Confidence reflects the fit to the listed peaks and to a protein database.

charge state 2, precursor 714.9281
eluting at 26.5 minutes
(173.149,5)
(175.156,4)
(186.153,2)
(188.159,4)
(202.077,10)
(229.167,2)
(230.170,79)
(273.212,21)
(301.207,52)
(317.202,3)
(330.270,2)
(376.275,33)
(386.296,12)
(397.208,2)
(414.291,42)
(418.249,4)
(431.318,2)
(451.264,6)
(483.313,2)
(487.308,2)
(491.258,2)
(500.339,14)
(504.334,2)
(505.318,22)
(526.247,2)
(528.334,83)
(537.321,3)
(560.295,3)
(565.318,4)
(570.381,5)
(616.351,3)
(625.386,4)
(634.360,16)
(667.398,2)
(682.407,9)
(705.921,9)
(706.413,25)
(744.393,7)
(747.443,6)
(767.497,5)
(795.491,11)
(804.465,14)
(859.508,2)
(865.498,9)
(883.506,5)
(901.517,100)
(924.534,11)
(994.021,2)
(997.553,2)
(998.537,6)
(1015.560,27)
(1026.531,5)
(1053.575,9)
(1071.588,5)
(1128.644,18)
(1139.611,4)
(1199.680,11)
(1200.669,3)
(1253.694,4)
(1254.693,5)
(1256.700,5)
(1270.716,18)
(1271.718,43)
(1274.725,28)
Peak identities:
y1 +K[TMT6plex] 376.275
y2 +E 505.318
y3 +E 634.360
y4 +L 747.443
y5 +G 804.465
y6 +P 901.517
y6^2 451.264
y7 +N 1015.560
y8 +L 1128.644
b1 +[TMT6plex]-A 301.207
b2 +L 414.291
b3 +N 528.334
b4 +P 625.386
b5 +G 682.407
b6 +L 795.491
b7 +E 924.534
b8 +E 1053.575
y2-H2O 487.308
y3-H2O 616.351
y6-H2O 883.506
y7-H2O 997.553
y7-NH3 998.537
a1 273.212
a2 386.296
a3 500.339
a6 767.497
parent-H2O^2 705.921
parent-NH3^2 706.413
internal PGLE 397.208
internal PGLEE 526.247
whole tag 230.170
Rank 1: [TMT6plex]-ALNPGLEEK[TMT6plex]
Certainty: 99%
Mods: a TMT 6/10/11-plex tag on the N-terminus and a TMT 6/10/11-plex tag on K9
Termini: one end was not made by the enzyme
Stretches of unproven order: none

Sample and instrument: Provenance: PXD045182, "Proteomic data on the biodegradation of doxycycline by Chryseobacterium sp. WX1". Sample species: Chryseobacterium sp. P567. Recorded for this sample: strain: WX1; material: cells; time: 24 h; medium: doxycycline degradation medium. Digestion: trypsin. The measurements used Orbitrap Exploris 480 as the mass spectrometer and HCD for fragmentation.